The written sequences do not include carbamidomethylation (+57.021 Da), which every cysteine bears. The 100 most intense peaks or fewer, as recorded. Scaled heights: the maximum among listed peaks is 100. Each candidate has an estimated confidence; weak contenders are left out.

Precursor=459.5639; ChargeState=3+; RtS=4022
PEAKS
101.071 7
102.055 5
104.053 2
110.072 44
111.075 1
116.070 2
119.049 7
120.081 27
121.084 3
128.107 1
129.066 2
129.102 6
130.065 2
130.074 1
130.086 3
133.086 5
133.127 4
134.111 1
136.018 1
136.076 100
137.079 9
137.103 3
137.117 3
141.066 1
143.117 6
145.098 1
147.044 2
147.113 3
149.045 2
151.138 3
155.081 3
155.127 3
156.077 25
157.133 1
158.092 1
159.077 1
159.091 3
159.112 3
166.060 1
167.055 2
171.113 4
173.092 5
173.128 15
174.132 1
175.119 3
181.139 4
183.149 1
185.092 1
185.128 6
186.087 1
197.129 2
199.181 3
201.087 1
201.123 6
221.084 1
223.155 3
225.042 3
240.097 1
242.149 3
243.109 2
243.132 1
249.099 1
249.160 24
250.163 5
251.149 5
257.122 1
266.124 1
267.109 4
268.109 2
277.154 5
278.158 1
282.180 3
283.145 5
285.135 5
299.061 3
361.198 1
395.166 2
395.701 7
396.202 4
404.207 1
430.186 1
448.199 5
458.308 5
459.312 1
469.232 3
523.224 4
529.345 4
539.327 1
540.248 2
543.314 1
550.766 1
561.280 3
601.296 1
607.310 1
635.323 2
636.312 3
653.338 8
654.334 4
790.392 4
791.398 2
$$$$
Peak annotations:
156.077  y1
540.248  y4
653.338  y5
790.392  y6
395.701  y6++
469.232  y7++
550.766  y8++
607.310  y9++
277.154  b2
266.124  y2-H2O
267.109  y2-NH3
395.166  y3-NH3
523.224  y4-NH3
636.312  y5-NH3
249.160  a2
223.155  HL-CO internal
242.149  LQ internal
251.149  HL internal
257.122  QQ internal
285.135  FH internal
448.199  YFH internal
561.280  LYFH internal
101.071  imm Q
110.072  imm H
120.081  imm F
136.076  imm Y
111.075  imm H M+1
121.084  imm F M+1
137.079  imm Y M+1
250.163  a2 M+1
278.158  b2 M+1
396.202  y6++ M+1
791.398  y6 M+1
Proposed sequence: YLYFHLQQQH 99%
Mods: none | Calculated mass: 1375.6673 Da | Explained intensity: 63% | Species: Homo sapiens | Precursor neutral mass: 1375.670 Da | Order not fixed by the main ion series: none

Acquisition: Origin (species): Homo sapiens. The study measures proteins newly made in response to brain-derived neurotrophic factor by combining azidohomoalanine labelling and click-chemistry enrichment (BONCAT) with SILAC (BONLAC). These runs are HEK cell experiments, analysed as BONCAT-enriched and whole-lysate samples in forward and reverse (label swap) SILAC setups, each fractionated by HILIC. Peptides were fragmented with HCD.